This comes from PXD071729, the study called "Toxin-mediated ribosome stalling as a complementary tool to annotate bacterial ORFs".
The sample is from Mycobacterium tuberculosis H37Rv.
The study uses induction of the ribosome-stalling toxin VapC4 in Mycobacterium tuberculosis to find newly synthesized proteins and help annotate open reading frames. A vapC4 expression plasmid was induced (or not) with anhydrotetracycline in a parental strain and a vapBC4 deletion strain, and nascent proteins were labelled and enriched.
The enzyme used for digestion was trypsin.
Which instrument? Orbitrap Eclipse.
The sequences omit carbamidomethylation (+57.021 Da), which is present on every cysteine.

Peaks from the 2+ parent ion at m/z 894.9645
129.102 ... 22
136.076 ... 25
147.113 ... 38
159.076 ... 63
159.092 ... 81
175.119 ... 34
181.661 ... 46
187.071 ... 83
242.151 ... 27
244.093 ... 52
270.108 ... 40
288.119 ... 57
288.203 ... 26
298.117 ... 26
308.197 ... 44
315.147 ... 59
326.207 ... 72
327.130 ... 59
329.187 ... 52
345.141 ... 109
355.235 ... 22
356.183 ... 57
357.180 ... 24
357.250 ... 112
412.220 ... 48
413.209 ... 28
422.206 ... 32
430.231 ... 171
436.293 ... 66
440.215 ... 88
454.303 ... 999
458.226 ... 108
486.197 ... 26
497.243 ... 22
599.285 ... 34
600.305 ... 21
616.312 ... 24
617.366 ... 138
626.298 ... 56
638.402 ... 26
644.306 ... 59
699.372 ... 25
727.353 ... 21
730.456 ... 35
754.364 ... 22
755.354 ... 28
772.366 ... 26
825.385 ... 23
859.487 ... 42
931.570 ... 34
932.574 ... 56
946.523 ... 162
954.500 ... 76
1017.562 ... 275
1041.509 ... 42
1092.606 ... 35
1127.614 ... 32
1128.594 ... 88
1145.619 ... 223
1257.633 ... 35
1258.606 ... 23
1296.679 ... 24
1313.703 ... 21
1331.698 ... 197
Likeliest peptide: TGEGLWQASEIYPPLK, very high
Formula: C83H125N19O25
Monoisotopic mass: 1787.9094 Da
Error: +2.8 ppm
Bond coverage: 13 of 15
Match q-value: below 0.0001
From protein: Possible lipoprotein LprO (lprO, O07423)
Residues: 125-140
Assignments:
| m/z | ion |
|---|---|
| 129.10 | y1-H2O |
| 136.08 | Imm-Y |
| 147.11 | y1 |
| 159.08 | b2 |
| 159.09 | Imm-W |
| 187.07 | internal GE |
| 244.09 | internal GEG |
| 270.11 | b3-H2O |
| 288.12 | b3 |
| 308.20 | internal PPL |
| 315.15 | internal WQ |
| 327.13 | b4-H2O |
| 345.14 | b4 |
| 357.25 | y3 |
| 430.23 | a5 |
| 436.29 | y4-H2O |
| 440.22 | b5-H2O |
| 454.30 | y4 |
| 458.23 | b5 |
| 616.31 | a6 |
| 617.37 | y5 |
| 626.30 | b6-H2O |
| 644.31 | b6 |
| 730.46 | y6 |
| 772.37 | b7 |
| 825.39 | b8-H2O |
| 859.49 | y7 |
| 946.52 | y8 |
| 1017.56 | y9 |
| 1127.61 | y10-H2O |
| 1128.59 | y10-NH3 |
| 1145.62 | y10 |
| 1313.70 | y11-H2O |
| 1331.70 | y11 |